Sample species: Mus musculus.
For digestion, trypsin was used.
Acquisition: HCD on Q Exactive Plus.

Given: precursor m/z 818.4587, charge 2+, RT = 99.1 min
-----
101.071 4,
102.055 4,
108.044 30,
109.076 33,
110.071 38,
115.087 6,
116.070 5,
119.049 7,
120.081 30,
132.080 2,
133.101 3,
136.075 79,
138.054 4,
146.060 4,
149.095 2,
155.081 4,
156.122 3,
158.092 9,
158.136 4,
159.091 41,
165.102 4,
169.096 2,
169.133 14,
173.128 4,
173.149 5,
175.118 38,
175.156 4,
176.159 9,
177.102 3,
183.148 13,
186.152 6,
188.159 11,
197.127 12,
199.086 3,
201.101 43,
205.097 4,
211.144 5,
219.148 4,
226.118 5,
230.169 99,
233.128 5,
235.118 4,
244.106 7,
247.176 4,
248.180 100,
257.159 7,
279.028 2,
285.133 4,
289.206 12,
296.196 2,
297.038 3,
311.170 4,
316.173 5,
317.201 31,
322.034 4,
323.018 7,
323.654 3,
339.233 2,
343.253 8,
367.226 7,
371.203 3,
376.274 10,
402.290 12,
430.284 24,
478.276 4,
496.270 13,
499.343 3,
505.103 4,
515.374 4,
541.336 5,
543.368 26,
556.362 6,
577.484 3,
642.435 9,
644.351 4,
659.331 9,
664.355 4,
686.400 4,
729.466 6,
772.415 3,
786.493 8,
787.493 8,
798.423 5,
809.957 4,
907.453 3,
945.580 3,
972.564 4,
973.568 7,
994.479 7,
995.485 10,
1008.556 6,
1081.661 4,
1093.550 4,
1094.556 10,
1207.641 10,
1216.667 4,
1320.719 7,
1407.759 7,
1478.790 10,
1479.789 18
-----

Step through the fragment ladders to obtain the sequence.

A neutral mass of 1634.903 Da follows from the precursor at m/z 818.4587 with charge 2+.

y series read C-terminus first; origin at water plus a proton (19.018):
y1 175.118: +156.100 = R
y? 478.276: +303.158 = maybe F + R; order not shown
y? 664.355: +186.079 = W
y? 907.453: +243.098 = maybe D + Q, or E + N, or G + W; order not shown
y? 994.479: +87.026 = S
y? 1093.550: +99.071 = V
From the last y ion to the intact peptide (MH+): 542.36 = a stretch of undetermined residues

b ladder as read from the N-terminus, with a proton (1.007) as the base:
b1 317.201: +316.194 = S with the terminal +229.16
b2 430.284: +113.083 = L/I
b3 543.368: +113.084 = L/I
b4 642.435: +99.067 = V
b5 729.466: +87.031 = S
b6 786.493: +57.027 = G
b7 972.564: +186.071 = W

These singly charged ions give only part of the sequence: [TMT6plex]-SLLVSGWW(303.158 Da)R. Leu and Ile weigh the same, so both are written L.

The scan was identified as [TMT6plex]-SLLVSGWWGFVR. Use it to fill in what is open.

GFV weighs 303.158, for the gap of 303.158.
Whole peptide: calculated 1634.914 Da, measured 1634.903.

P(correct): 99%
Explained peaks: imm(F) (120.081) | y1-NH3 (158.092) | imm(W) (159.091) | y1 (175.118) | intact tag (230.169) | y2-NH3 (257.159) | a1 (289.206) | b1 (317.201) | a2 (402.290) | b2 (430.284) | y4 (478.276) | a3 (515.374) | b3 (543.368) | b4 (642.435) | y5 (664.355) | b5 (729.466) | b6 (786.493) | b6 iso1 (787.493) | y7 (907.453) | b7 (972.564) | y8 (994.479) | y9 (1093.550)